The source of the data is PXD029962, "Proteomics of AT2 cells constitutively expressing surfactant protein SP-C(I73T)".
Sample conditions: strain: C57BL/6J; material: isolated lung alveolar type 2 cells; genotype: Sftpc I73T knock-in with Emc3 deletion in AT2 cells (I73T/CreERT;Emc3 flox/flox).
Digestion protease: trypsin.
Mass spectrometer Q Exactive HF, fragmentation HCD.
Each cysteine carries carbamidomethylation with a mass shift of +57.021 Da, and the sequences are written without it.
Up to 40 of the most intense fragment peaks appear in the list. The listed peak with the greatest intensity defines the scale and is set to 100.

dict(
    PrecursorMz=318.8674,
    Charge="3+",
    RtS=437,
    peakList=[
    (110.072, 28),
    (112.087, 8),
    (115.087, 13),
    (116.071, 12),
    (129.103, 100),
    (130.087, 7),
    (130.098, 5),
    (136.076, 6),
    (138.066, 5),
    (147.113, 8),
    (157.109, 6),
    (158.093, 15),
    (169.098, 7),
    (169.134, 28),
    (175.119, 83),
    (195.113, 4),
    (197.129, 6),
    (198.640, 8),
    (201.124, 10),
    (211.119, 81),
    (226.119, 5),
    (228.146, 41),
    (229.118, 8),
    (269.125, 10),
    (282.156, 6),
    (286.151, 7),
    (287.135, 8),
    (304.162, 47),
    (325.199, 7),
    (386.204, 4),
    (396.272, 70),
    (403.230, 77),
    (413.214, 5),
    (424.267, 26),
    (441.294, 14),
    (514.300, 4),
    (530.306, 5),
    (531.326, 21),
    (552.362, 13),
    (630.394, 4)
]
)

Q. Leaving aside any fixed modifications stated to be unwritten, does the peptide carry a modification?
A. No, none.

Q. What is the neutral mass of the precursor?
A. 953.580 Da, calculated as (m/z − 1.00728) × 3.

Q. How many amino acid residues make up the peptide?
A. It contains 8 residues.

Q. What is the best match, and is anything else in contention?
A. ARPVKVER
P(correct): 99%
Other possibilities: nothing close

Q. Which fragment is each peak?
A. y1+ = 175.119 | y2+ = 304.162 | y3+ = 403.230 | y4+ = 531.326 | y5+ = 630.394 | b2+ = 228.146 | b3+ = 325.199 | b4+ = 424.267 | b5+ = 552.362 | y1-H2O+ = 157.109 | y1-NH3+ = 158.093 | y2-H2O+ = 286.151 | y2-NH3+ = 287.135 | y3-NH3+ = 386.204 | y4-NH3+ = 514.300 | b2-NH3+ = 211.119 | a4+ = 396.272 | internal PV-CO = 169.134 | internal PV = 197.129 | internal VE-CO = 201.124 | internal VE = 229.118 | Imm-R-NH3 = 112.087